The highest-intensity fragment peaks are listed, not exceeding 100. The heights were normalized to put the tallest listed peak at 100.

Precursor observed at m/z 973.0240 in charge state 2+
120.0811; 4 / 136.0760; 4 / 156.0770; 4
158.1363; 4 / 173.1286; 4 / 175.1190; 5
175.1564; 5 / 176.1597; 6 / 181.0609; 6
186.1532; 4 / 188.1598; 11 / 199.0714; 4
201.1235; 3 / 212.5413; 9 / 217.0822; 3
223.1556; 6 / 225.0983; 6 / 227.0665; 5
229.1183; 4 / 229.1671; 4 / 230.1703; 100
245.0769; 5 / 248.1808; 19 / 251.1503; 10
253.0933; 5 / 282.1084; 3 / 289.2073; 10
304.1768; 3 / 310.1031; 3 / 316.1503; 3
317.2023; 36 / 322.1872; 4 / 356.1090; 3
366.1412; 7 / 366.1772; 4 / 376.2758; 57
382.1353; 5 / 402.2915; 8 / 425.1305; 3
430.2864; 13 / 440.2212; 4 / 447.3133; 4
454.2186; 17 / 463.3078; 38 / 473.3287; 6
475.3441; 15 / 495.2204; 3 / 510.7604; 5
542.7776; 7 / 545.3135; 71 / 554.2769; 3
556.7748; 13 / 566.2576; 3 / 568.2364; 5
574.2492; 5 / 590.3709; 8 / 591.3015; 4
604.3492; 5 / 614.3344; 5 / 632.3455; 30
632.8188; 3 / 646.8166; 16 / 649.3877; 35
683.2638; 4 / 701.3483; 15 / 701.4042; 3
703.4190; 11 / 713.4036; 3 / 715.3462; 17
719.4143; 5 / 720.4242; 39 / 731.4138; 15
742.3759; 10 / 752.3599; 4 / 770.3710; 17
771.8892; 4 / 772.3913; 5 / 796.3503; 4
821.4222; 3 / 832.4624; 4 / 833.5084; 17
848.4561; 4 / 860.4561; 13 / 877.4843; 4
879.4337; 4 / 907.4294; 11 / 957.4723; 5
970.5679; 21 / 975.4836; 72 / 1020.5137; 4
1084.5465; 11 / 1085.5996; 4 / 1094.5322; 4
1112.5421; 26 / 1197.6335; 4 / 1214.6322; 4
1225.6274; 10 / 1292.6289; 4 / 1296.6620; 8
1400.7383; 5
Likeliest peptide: (+229.16)-SIDSVEDHLAWSK(+229.16) - 0.99
PTMs: a TMT 6/10/11-plex tag on the N-terminus and a TMT 6/10/11-plex tag on K13; Chemical formula: C81[13C]8H139N19[15N]2O27; Calculated monoisotopic mass: 1944.0358 Da; Intensity explained: 69%; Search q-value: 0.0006; From protein: Peroxiredoxin-6 (Prdx6, O08709); Protein's organism: Mus musculus; Precursor neutral mass: 1944.033 Da; Cleavage: one end was not made by the enzyme; Stretches of unproven order: none
Annotation: int. ID-CO = 201.1235, int. ED-CO = 217.0822, int. HL-CO = 223.1556, int. DH-CO = 225.0983, int. ED-H2O = 227.0665, int. ID = 229.1183, intact tag = 230.1703, int. ED = 245.0769, int. HL = 251.1503, int. DH = 253.0933, a_1+ = 289.2073, int. IDS = 316.1503, b_1+ = 317.2023, int. HLA = 322.1872, int. DHL = 366.1772, y_1+ = 376.2758, int. EDH = 382.1353, a_2+ = 402.2915, b_2+ = 430.2864, y_2+ = 463.3078, int. EDHL = 495.2204, b_3+ = 545.3135, b_8++ = 556.7748, a_4+ = 604.3492, b_4-H2O+ = 614.3344, b_4+ = 632.3455, y_3+ = 649.3877, a_5+ = 703.4190, b_5-H2O+ = 713.4036, y_4+ = 720.4242, b_5+ = 731.4138, a_6+ = 832.4624, y_5+ = 833.5084, b_6+ = 860.4561, b_7-H2O+ = 957.4723, y_6+ = 970.5679, b_7+ = 975.4836, a_8+ = 1084.5465, y_7+ = 1085.5996, b_8-H2O+ = 1094.5322, b_8+ = 1112.5421, a_9+ = 1197.6335, y_8+ = 1214.6322, b_9+ = 1225.6274, b_10+ = 1296.6620, y_10+ = 1400.7383

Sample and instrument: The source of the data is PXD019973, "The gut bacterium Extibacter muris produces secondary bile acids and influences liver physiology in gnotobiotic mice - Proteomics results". The sample analysed here came from Mus musculus. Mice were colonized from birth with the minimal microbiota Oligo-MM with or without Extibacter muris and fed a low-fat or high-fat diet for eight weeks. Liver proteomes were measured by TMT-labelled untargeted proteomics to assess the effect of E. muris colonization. The sample: material: liver. Proteolysis was carried out with trypsin. Which instrument? Q Exactive HF.